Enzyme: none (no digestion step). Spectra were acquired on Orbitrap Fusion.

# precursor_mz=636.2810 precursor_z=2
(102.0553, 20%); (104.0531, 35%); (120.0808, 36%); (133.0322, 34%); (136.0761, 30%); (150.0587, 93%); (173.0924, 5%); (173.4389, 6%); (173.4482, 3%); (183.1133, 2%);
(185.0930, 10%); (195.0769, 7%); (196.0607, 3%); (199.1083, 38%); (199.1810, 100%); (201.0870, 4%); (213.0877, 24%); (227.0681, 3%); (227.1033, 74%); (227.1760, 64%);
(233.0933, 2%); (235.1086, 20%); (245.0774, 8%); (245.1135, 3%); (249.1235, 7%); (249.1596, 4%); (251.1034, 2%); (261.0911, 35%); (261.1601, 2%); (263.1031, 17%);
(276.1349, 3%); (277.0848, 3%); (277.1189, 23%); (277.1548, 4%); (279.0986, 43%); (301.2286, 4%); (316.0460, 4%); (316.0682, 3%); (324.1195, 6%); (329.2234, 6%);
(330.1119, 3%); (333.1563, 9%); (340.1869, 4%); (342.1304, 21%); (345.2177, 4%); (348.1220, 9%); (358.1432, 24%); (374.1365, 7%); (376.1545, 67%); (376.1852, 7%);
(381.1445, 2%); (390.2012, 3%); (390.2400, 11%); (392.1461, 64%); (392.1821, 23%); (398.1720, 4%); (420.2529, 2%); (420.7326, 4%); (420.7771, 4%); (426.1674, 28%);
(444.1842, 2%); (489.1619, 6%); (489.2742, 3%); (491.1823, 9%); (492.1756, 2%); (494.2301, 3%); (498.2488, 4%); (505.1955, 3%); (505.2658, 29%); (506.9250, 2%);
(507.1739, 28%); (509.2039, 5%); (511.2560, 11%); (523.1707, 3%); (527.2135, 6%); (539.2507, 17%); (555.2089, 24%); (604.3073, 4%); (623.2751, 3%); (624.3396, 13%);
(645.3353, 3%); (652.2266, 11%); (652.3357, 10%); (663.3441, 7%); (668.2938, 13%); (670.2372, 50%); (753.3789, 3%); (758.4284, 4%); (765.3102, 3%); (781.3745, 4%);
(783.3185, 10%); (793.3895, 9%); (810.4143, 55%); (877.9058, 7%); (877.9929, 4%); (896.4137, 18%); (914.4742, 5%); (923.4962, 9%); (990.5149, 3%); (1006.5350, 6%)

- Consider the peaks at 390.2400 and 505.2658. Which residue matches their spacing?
  The gap amounts to 115.0258; the matching residue is aspartate (D) at residue mass 115.0269.

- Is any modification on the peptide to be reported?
  Negative.

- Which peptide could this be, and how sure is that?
  IIYDFEDPEM
Certainty: secure

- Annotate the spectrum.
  [(102.0553, "imm. E"), (104.0531, "imm. M"), (120.0808, "imm. F"), (136.0761, "imm. Y"), (150.0587, "y1"), (185.0930, "internal DP-CO"), (199.1083, "internal PE-CO"), (199.1810, "a2"), (213.0877, "internal DP"), (227.0681, "internal ED-H2O"), (227.1033, "internal PE"), (227.1760, "b2"), (235.1086, "internal DF-CO"), (245.0774, "internal ED"), (249.1235, "internal FE-CO"), (249.1596, "internal IY-CO"), (261.0911, "y2-H2O"), (263.1031, "internal DF"), (277.1189, "internal FE"), (277.1548, "internal IY"), (279.0986, "y2"), (324.1195, "internal EDP-H2O"), (342.1304, "internal EDP"), (358.1432, "y3-H2O"), (374.1365, "internal DFE-H2O"), (376.1545, "y3"), (390.2400, "b3"), (392.1461, "internal DFE"), (392.1821, "internal IYD"), (426.1674, "internal YDF"), (491.1823, "y4"), (505.2658, "b4"), (507.1739, "internal DFED"), (539.2507, "internal IYDF"), (555.2089, "internal YDFE"), (624.3396, "a5"), (652.3357, "b5"), (753.3789, "a6"), (781.3745, "b6"), (896.4137, "b7")]